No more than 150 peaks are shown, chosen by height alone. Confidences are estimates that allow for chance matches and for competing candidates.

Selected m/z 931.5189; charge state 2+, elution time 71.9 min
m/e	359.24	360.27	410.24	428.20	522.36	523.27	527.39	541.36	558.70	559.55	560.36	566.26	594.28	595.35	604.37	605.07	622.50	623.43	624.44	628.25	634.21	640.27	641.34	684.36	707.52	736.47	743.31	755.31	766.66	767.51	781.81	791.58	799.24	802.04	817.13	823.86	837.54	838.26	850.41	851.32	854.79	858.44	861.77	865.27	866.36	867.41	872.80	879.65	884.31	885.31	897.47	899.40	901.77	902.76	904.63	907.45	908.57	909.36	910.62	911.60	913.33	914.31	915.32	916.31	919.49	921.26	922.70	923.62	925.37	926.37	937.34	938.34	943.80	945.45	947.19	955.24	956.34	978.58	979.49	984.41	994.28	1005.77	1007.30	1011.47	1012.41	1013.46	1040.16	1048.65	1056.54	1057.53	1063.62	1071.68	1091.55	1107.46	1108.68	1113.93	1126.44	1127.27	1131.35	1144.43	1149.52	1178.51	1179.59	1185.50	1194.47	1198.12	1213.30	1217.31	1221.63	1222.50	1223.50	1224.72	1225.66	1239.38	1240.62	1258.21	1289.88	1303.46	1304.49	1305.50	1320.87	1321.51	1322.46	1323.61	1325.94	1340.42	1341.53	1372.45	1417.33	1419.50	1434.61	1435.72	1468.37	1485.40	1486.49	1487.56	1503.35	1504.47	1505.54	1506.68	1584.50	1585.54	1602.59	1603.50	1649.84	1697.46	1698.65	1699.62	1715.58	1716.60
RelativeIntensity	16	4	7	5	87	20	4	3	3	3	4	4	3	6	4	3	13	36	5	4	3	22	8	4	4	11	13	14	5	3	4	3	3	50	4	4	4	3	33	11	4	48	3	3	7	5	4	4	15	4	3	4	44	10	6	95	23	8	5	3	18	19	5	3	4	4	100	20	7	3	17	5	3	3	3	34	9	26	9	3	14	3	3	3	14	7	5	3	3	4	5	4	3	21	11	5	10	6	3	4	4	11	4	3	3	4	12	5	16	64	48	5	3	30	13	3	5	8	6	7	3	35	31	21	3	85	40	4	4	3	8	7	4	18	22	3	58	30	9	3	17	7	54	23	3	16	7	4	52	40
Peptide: IGSVALVDEAGNLTYVIK - 99%
Mods: none
Calculated monoisotopic mass: 1861.0197 Da
Precursor error: +1.9 ppm
Intensity explained: 65%
Bond coverage: 13 of 17
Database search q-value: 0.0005
Protein match: Ig-like domain (Group 3) (SAMN02745229_03264, A0A1M6C3D4)
Protein positions: 555-572
Taxon: Butyrivibrio fibrisolvens
Observed mass: 1861.023 Da
Order taken from the database: I1-A5
Fragment ions: p-H2O 2+ 922.70 | y_8 907.45 | y_4 522.36 | b_14 1340.42 | y_11 1222.50 | b_15 1503.35 | b_16 1602.59 | b_17 1715.58 | y_11 M+1 1223.50 | b_14 M+1 1341.53 | b_17 M+1 1716.60 | y_5 623.43 | y_12 1321.51 | b_10 955.24 | y_7 850.41 | y_12 M+1 1322.46 | b_13 1239.38 | b_15 M+1 1504.47 | y_9 978.58 | b_16 M+1 1603.50 | y_8 M+1 908.57 | b_15-NH3 1486.49 | b_7 640.27 | y_10 1107.46 | b_10-H2O 937.34 | b_16-H2O 1584.50 | y_3 359.24 | b_9 884.31 | b_11-H2O 994.28 | b_8 755.31 | b_11 1012.41 | y_6 736.47 | y_7 M+1 851.32 | b_12 1126.44 | b_10 M+1 956.34 | y_9 M+1 979.49 | y_13 1434.61 | y_12-H2O 1303.46 | b_7 M+1 641.34 | b_11 M+1 1013.46 | y_13 M+1 1435.72 | b_12 M+1 1127.27 | y_5 M+1 624.44 | b_5 428.20 | b_10-H2O M+1 938.34 | b_9 M+1 885.31 | y_3 M+1 360.27

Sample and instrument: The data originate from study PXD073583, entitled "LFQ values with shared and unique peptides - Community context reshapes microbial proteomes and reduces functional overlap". Conditions of this sample: medium: YCFA medium. Proteins were cut into peptides with trypsin. The fragments were produced by CID. Fragment m/z values are accurate only to about 0.5.